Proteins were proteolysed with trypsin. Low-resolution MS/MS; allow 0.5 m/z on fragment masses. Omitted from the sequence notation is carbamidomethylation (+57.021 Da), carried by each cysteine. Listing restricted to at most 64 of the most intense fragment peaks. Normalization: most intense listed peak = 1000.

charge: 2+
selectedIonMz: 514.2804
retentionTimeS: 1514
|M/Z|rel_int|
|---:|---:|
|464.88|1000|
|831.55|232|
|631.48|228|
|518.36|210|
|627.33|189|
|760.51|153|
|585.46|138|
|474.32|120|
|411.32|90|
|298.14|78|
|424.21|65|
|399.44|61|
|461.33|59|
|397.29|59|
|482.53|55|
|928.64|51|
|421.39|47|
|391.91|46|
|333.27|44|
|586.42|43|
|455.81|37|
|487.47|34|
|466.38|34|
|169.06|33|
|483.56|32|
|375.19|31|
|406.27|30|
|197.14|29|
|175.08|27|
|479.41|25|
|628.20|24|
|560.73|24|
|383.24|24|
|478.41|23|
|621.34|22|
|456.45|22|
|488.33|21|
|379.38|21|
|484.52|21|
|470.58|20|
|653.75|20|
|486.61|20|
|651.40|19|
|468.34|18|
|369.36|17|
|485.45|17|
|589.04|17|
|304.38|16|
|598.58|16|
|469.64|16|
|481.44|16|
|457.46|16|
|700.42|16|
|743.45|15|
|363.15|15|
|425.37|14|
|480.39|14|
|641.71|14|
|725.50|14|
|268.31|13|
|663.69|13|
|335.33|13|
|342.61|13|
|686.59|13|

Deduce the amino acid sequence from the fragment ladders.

Precursor (2+) at m/z 514.2804: neutral mass 1026.546 Da.

The y ions, taken from the C-terminus, build up from water plus a proton (19.018):
y1 175.08: +156.06 = R
y3 333.27: +158.19 = possibly A + S, or G + T (order not shown)
y4 461.33: +128.06 = K/Q
y5 518.36: +57.03 = G
y6 631.48: +113.12 = L/I
y7 760.51: +129.03 = E
y8 831.55: +71.04 = A
y9 928.64: +97.09 = P
Between the last y ion and the whole peptide (MH+): 98.91 = V

Here is the b series, read from the N-terminus and starting from a proton (1.007):
b2 197.14: +196.13 = possibly P + V (order not shown)
b4 397.29: +200.15 = possibly A + E, or L/I + S, or T + V (order not shown)

The steps fix VPAELG(K/Q)<gap 158.19>R, where a mass stands for residues that they leave open. Leu and Ile weigh the same, so both are written L.

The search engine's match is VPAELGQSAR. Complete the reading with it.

158.19: SA, 158.069 by calculation
The whole peptide comes to 1026.546 Da, against 1026.546 measured.

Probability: 0.99
Peak labels:
175.08	y1
333.27	y3
461.33	y4
518.36	y5
631.48	y6
760.51	y7
831.55	y8
928.64	y9
464.88	y9^2
197.14	b2
397.29	b4
379.38	b4-H2O